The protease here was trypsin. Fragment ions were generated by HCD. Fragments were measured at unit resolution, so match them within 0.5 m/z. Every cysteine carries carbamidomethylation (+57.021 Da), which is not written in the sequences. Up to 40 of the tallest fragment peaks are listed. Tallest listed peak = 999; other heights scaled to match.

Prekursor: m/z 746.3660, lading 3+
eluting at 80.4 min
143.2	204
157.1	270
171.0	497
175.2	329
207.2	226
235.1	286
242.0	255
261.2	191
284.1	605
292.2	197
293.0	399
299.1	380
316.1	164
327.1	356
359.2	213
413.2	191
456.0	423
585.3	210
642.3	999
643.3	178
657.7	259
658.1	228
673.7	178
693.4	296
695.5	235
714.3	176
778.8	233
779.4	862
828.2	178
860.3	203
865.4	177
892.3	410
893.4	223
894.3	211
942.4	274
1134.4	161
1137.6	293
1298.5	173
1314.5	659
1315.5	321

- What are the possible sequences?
  GILAYYEICDFLHGATTHR [0.99]

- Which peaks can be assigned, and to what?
  y1 175.2, y3 413.2, y3^2+ 207.2, y5 585.3, y5^2+ 293.0, y6 642.3, y7 779.4, y8 892.3, y11 1314.5, y11^2+ 657.7, y12^2+ 714.3, y13^2+ 778.8, y14^2+ 860.3, y15^2+ 942.4, b2 171.0, b3 284.1, b11^2+ 673.7, a2 143.2, y1-18 or y2^2+ 157.1, y6 isotope 643.3, y8 isotope 893.4, y11 isotope 1315.5